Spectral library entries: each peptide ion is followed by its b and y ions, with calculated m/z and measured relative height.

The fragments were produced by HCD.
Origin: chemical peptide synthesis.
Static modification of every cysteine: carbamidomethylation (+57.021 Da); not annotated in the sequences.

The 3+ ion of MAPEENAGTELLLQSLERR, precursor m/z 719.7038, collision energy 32
166.1137 : 0.08 "y2^2"
175.1190 : 0.10 "y1"
203.0849 : 0.10 "b2"
331.2201 : 0.08 "y2"
564.3484 : 0.04 "y9^2"
628.8697 : 0.04 "y10^2"
660.3787 : 0.02 "y5"
679.3936 : 0.05 "y11^2"
707.9042 : 0.40 "y12^2"
743.4229 : 0.28 "y13^2"
788.4373 : 0.03 "y6"
800.4443 : 0.52 "y14^2"
864.9656 : 1.00 "y15^2"
901.5214 : 0.03 "y7"
929.4869 : 0.80 "y16^2"
978.0132 : 0.83 "y17^2"
1013.5318 : 0.09 "y18^2"

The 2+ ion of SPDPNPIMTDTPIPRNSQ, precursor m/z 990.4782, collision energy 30
147.0764 : 0.07 "y1"
185.0921 : 0.21 "b2"
300.1190 : 0.57 "b3"
348.1514 : 0.02 "y3"
397.1718 : 0.11 "b4"
504.2525 : 0.05 "y4"
511.2147 : 0.65 "b5"
601.3052 : 1.00 "y5"
608.2675 : 0.08 "b6"
714.3893 : 0.04 "y6"
721.3515 : 0.21 "b7"
735.3745 : 0.30 "y13^2"
811.4421 : 0.62 "y7"
840.9223 : 0.41 "y15^2"
852.3920 : 0.14 "b8"
898.4358 : 0.04 "y16^2"
912.4897 : 0.74 "y8"
917.4436 : 0.03 "b17^2"
946.9622 : 0.05 "y17^2"
953.4397 : 0.04 "b9"
1027.5167 : 0.31 "y9"
1068.4667 : 0.11 "b10"
1128.5643 : 0.65 "y10"
1169.5143 : 0.04 "b11"
1259.6049 : 0.78 "y11"
1372.6890 : 0.13 "y12"
1379.6511 : 0.05 "b13"
1469.7417 : 0.81 "y13"
1583.7847 : 0.08 "y14"
1680.8374 : 0.10 "y15"
1795.8644 : 0.03 "y16"

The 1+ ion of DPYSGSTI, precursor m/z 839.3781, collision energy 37
132.1019 : 0.03 "y1"
213.0870 : 1.00 "b2"
233.1496 : 0.20 "y2"
376.1503 : 0.62 "b3"
463.1823 : 0.18 "b4"
520.2038 : 0.07 "b5"
607.2358 : 0.06 "b6"

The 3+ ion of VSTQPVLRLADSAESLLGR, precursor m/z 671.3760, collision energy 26
187.1077 : 0.05 "b2"
232.1404 : 0.01 "y2"
345.2245 : 0.02 "y3"
416.2140 : 0.04 "b4"
545.3406 : 0.04 "y5"
634.3539 : 0.01 "b12^2"
644.3544 : 0.03 "y12^2"
674.3832 : 0.05 "y6"
700.8964 : 0.02 "y13^2"
745.4203 : 0.02 "y7"
750.4307 : 0.02 "y14^2"
798.9570 : 1.00 "y15^2"
832.4523 : 0.05 "y8"
862.9863 : 0.08 "y16^2"
913.5101 : 0.12 "y17^2"
947.4792 : 0.03 "y9"
957.0262 : 0.12 "y18^2"